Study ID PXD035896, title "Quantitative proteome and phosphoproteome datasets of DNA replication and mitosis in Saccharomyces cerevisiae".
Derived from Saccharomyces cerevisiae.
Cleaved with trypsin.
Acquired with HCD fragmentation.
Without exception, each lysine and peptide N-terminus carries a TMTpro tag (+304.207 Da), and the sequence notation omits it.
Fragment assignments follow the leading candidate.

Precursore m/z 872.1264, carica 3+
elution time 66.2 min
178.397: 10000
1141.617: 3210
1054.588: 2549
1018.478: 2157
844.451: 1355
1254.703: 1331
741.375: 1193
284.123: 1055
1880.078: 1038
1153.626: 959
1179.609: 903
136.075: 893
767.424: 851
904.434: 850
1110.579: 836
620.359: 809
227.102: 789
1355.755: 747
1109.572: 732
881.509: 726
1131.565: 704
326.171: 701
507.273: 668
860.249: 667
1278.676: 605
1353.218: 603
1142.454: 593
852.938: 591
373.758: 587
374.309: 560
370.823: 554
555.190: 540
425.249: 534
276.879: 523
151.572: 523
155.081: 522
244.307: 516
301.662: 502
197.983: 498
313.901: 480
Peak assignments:
136.075  imm. Y
507.273  b_2
741.375  b_4
844.451  y_8
904.434  b_5
1018.478  b_6
1054.588  y_10
1131.565  b_7
1141.617  y_11
1254.703  y_12
1355.755  y_13
Possible sequences:
#1 SN[Deamidated]SFYNLQTISPIPISGSEVR (very high)
Formula: C110[13C]7H185N27[15N]2O38
Monoisotopic mass: 2613.3611 Da
Precursor mass error: -1.4 ppm
Bond coverage: 10 of 20
Organism: Saccharomyces cerevisiae
Observed mass: 2613.357 Da